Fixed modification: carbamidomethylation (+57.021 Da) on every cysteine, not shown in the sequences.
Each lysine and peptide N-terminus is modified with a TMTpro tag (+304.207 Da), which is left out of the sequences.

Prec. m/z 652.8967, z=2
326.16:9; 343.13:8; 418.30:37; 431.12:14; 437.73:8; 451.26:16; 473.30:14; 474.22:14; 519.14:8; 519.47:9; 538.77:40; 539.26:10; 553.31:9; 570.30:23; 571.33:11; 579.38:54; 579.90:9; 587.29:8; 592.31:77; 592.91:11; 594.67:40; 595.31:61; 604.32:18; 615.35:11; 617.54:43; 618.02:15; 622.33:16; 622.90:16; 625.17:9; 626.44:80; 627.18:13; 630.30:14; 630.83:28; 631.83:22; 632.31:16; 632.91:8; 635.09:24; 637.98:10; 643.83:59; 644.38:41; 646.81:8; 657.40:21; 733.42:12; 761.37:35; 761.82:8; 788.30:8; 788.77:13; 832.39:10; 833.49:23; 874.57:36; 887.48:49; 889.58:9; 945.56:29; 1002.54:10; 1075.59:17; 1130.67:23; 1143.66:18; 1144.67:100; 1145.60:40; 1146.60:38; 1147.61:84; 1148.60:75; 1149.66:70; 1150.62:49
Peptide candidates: {"LTELLAGQR": 0.99}
PTMs: only the fixed ones; Molecular formula: C51[13C]7H102N14[15N]2O17; Calculated mass: 1303.7784 Da; Bonds covered: 8 of 8; Measured neutral mass: 1303.779 Da; Residues the ladder does not order: none
Peak assignments:
- y3-NH3, 343.13
- b1, 418.30
- y4, 431.12
- b2, 519.47
- b3-H2O, 630.30
- prec-H2O++, 643.83
- y6, 657.40
- a4, 733.42
- b4, 761.37
- b5, 874.57
- y8, 887.48
- b6, 945.56
- b7, 1002.54
- b8, 1130.67

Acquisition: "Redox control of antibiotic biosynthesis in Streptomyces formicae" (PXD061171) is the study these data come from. Sample from Streptomyces formicae. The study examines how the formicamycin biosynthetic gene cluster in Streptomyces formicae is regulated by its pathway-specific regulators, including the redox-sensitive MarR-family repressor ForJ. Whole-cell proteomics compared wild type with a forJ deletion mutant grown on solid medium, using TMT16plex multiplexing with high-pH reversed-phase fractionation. Sample conditions: material: whole-cell biomass; medium: SFM agar; time: 5 days growth. The proteins had been digested by trypsin. The spectra come from Orbitrap Eclipse, and fragmentation was by CID. The fragment scans are low resolution (about ±0.5 m/z).